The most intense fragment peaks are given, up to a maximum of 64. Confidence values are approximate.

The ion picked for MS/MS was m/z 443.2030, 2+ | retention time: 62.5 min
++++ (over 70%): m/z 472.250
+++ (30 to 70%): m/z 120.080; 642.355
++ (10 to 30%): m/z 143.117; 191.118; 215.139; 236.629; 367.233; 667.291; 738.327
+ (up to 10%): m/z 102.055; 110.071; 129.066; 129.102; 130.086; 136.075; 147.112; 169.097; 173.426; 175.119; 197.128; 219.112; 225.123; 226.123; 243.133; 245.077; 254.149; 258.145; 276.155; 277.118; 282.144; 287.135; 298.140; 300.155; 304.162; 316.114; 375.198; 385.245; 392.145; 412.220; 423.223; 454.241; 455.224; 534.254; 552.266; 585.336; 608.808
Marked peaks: 147.112 y(1) +K, 276.155 y(2) +E, 423.223 y(3) +F, 552.266 y(4) +E, 667.291 y(5) +D, 738.327 y(6) +A, 219.112 b(2) +FA, 129.102 y(1)-H2O, 130.086 y(1)-NH3, 258.145 y(2)-H2O, 534.254 y(4)-H2O, 191.118 a(2), 316.114 int. ADE, 392.145 int. DEF, 102.055 imm E, 120.080 imm F
Best hit: FADEFEK (almost certain)
Formula: C41H56N8O14; Precursor mass error: -0.2 ppm; Share of listed intensity explained: 26%; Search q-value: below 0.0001; Precursor neutral mass: 884.391 Da; Order not shown by the fragments: none
Probable second peptide in the scan: EIGIPAER, charge 2, m/z 442.75; its peaks: 175.119 y(1), 243.133 b(2), 300.155 b(3), 304.162 y(2), 375.198 y(3), 472.250 y(4), 585.336 y(5), 642.355 y(6)

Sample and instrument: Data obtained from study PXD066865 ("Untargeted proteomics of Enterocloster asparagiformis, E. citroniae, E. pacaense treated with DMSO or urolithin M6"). Conditions of this sample: material: cell lysate; treatment: vehicle (DMSO); time: 4 h. Digestion: trypsin. Run on Orbitrap Fusion.